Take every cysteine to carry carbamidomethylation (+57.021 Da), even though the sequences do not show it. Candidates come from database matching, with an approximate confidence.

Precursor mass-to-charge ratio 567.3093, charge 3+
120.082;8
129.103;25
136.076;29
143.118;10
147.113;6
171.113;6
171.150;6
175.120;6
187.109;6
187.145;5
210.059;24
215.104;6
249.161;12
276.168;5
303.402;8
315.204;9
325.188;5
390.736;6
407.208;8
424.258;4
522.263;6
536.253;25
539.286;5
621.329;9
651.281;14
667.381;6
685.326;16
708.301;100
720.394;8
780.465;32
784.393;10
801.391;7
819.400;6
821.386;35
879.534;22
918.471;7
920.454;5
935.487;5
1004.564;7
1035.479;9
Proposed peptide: IKAGPVVDVLGDEMTR, probability 0.99
Modifications: none | Formula: C73H126N20O24S | Calculated mass: 1698.8975 Da | Error: +5.1 ppm | Matched intensity: 57% | Bonds covered: 9 of 15 | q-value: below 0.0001 | Precursor neutral mass: 1698.906 Da | Order taken from the database: I1-V7
Annotated peaks: internal-LG-CO at 143.118 | internal-LG at 171.113 | y1 at 175.120 | internal-VD-CO at 187.109 | internal-VD at 215.104 | y2 at 276.168 | internal-AGPV at 325.188 | b8++ at 390.736 | y3 at 407.208 | y4 at 536.253 | y5 at 651.281 | y6 at 708.301 | b8 at 780.465 | y7 at 821.386 | b9 at 879.534 | y8 at 920.454 | y9 at 1035.479

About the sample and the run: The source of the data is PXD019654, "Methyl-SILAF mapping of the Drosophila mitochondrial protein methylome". The analysed material came from Drosophila melanogaster. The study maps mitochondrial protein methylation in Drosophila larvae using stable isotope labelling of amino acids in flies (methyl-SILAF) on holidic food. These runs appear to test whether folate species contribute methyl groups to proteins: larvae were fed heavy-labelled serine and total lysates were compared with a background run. Digestion: trypsin. Fragmentation | HCD.